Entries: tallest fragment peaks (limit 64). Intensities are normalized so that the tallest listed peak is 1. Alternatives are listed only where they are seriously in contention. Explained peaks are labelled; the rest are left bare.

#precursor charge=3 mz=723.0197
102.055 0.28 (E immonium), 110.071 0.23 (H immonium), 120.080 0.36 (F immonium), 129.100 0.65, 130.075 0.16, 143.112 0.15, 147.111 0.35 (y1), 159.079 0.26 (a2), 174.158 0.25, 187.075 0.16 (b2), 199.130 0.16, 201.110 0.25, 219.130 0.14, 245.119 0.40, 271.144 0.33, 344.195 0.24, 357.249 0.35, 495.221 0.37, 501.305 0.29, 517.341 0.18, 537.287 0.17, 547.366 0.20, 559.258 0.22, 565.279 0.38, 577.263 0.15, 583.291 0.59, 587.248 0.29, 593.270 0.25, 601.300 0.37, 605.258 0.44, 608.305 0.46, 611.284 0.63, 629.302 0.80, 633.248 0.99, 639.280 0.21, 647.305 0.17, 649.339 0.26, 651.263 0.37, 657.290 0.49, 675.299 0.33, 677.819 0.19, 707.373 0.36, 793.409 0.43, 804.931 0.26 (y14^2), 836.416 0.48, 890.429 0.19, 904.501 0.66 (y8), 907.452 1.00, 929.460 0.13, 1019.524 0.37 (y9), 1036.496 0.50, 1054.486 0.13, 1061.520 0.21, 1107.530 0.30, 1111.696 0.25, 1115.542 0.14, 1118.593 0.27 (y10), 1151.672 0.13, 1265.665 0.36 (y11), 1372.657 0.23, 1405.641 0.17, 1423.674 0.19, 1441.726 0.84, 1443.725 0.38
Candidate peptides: {"DANEEPFVFVDPNHPQLAK": "fairly confident"}
Mods: none; Formula: C98H143N25O31; Theoretical neutral mass: 2166.0382 Da; Share of listed intensity explained: 17%; Backbone bonds with an ion: 7 of 18; Neutral mass: 2166.037 Da; Residues the ladder does not order: D1-A2, N3-E5, P6-V8, P12-A18

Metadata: Digestion of the proteins employed trypsin.